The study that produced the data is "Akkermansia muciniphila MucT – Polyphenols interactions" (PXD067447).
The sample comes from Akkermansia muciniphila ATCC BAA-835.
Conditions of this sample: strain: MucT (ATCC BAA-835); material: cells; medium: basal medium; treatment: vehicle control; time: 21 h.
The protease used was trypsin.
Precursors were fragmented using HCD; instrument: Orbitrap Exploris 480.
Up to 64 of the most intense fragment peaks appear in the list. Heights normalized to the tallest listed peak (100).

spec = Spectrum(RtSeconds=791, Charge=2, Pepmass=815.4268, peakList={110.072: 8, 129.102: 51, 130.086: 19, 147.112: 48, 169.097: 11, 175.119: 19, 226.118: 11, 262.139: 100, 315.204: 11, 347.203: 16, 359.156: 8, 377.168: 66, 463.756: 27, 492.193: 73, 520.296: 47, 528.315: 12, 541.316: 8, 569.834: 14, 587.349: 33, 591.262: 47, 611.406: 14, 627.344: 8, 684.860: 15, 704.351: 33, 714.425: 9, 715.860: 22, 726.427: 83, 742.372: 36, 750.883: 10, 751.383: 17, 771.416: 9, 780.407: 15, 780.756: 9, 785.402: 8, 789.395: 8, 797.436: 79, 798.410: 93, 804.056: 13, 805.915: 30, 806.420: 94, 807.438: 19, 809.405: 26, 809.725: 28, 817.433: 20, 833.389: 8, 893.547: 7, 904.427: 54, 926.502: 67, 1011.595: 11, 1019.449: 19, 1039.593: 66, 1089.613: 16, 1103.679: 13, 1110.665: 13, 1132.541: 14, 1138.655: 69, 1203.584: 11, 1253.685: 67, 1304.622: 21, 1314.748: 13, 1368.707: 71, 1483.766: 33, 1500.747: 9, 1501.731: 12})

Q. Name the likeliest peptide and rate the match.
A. AKGRVVDAEIVDDDK
Reliability: high

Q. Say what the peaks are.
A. {"147.112": "y1", "262.139": "y2", "377.168": "y3", "492.193": "y4", "591.262": "y5", "704.351": "y6", "833.389": "y7", "904.427": "y8", "1019.449": "y9", "715.860": "y13++", "611.406": "b6", "726.427": "b7", "926.502": "b9", "463.756": "b9++", "1039.593": "b10", "520.296": "b10++", "1138.655": "b11", "569.834": "b11++", "1253.685": "b12", "627.344": "b12++", "1368.707": "b13", "684.860": "b13++", "742.372": "b14++", "129.102": "y1-H2O", "130.086": "y1-NH3", "359.156": "y3-H2O", "1011.595": "a10", "1110.665": "a11", "806.420": "prec-H2O++"}

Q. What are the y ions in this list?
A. y1, y2, y3, y4, y5, y6, y7, y8, y9 and y13.